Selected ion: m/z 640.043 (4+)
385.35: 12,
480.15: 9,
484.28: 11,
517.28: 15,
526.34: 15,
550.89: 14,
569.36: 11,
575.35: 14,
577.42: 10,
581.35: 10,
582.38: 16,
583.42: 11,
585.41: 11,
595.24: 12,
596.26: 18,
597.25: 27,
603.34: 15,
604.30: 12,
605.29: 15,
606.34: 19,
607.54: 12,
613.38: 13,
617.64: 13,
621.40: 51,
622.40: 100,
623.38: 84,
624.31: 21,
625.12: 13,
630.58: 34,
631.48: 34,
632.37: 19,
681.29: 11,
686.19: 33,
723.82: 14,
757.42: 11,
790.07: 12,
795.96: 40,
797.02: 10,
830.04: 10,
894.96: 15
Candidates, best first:
1) ATDTLTHATAHAHEHGHHDAGQNK: firm
Molecular formula: C105H157N39O37 | Explained intensity: 24% | Neutral mass: 2556.143 Da
Annotation: 385.35 (y7(2+)); 484.28 (b5-H2O); 517.28 (y5); 550.89 (y10(2+)); 585.41 (b6-H2O); 596.26 (b12(2+)); 603.34 (b6); 686.19 (y19(3+)); 723.82 (y20(3+) or b21(3+)); 795.96 (y22(3+)); 894.96 (b17(2+))

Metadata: Proteins were cut into peptides with trypsin. MS used: LTQ Orbitrap Velos. The fragment scans are low resolution (about ±0.5 m/z).